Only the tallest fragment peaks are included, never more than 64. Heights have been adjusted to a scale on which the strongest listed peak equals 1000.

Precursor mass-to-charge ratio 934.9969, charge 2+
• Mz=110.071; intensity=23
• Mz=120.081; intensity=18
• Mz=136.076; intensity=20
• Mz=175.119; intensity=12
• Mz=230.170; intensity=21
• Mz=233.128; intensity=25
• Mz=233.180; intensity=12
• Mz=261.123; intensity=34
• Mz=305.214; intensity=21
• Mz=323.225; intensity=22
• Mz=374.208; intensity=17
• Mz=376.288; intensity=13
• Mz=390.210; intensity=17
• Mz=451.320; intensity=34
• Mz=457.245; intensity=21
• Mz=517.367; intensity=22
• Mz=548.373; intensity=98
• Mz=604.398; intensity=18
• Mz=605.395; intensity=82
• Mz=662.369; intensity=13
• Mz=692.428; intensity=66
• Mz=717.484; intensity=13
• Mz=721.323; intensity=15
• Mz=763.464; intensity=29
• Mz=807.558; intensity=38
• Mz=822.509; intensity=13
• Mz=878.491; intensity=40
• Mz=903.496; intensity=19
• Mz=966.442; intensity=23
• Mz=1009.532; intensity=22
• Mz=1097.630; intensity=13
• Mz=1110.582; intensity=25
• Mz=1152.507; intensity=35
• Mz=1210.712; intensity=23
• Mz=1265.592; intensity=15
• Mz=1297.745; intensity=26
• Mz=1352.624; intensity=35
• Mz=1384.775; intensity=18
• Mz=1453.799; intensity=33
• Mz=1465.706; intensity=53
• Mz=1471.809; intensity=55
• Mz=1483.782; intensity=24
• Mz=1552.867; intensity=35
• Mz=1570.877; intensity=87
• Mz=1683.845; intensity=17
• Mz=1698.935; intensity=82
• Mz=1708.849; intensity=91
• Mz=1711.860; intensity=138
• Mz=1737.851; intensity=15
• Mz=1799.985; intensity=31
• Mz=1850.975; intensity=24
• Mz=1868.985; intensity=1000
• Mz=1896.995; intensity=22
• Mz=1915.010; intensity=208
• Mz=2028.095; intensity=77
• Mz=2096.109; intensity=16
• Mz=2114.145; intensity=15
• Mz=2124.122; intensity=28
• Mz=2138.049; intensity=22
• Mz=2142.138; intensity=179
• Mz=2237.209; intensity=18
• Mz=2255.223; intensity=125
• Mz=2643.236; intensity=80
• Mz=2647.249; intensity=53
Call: [TMTpro]-VLSIGEGGFWEGSAR, probability 0.90
Chemical formula: C78[13C]7H130N20[15N]2O25 | Matched intensity: 37% | Cleavages seen: 7 of 14 | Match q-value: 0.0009 | From protein: SH3 and multiple ankyrin repeat domains protein 2 (Shank2, Q9QX74) | Residues: 177-191 | Species: Rattus norvegicus | Order not shown by the fragments: G5-E6, G7-E11, G12-A14
Annotation:
ion	m/z
imm F	120.08
y1	175.12
intact tag	305.21
a1	376.29
y4	390.21
b2	517.37
b3	604.40
b4	717.48
y9	966.44
y11	1152.51
y12	1265.59
y13	1352.62
y14	1465.71
precursor	1868.99

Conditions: Sample: Rattus norvegicus. Recorded for this sample: material: hippocampus; time: aged (70 weeks old at start); tmt mix: ethanol gavage and water gavage rats; fraction: 8. The digest was prepared with trypsin. MS/MS acquired on Q Exactive HF.